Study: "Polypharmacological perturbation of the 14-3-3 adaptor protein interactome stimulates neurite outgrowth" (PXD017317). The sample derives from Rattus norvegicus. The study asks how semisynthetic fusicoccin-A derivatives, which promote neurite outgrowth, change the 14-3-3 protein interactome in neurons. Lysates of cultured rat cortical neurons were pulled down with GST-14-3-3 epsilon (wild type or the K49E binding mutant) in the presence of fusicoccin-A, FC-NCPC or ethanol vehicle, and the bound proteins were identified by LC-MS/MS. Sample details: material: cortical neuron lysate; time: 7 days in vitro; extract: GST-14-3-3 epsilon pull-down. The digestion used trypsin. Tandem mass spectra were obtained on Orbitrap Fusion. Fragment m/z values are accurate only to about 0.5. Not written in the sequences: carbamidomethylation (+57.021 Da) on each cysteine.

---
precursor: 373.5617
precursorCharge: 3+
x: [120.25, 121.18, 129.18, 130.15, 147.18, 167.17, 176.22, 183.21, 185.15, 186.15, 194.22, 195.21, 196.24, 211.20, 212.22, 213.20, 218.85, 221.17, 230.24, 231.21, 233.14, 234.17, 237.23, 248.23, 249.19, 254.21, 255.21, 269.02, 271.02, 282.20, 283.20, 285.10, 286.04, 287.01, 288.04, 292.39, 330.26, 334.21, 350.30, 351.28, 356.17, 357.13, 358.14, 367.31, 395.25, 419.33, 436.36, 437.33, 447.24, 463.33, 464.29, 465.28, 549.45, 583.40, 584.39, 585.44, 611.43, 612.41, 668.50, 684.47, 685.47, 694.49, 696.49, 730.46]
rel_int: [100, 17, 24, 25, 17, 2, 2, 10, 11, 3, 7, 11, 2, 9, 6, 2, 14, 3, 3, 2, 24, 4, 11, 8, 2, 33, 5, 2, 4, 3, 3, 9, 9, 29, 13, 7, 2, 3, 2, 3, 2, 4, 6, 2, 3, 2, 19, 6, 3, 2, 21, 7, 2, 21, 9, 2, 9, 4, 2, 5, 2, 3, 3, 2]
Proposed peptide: FLPRPLFTK, fairly high, 90%
Mods: none
Error: -1.4 ppm
Matched intensity: 52%
Bond coverage: 6 of 8
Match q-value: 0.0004
Observed mass: 1117.663 Da
Order taken from the database: F1-L2, R4-P5
Explained peaks:
| m/z | ion |
|---|---|
| 147.18 | y1 |
| 248.23 | y2 |
| 395.25 | y3 |
| 287.01 | y7^3 |
| 358.14 | b3 |
| 611.43 | b5 |
| 436.36 | b7^2 |
| 129.18 | y1-18 |
| 130.15 | y1-17 |
| 230.24 | y2-18 |
| 233.14 | a2 |
| 330.26 | a3 |
| 254.21 | y4^2 or y6^3 |
| 120.25 | imm F |
| 612.41 | b5 isotope |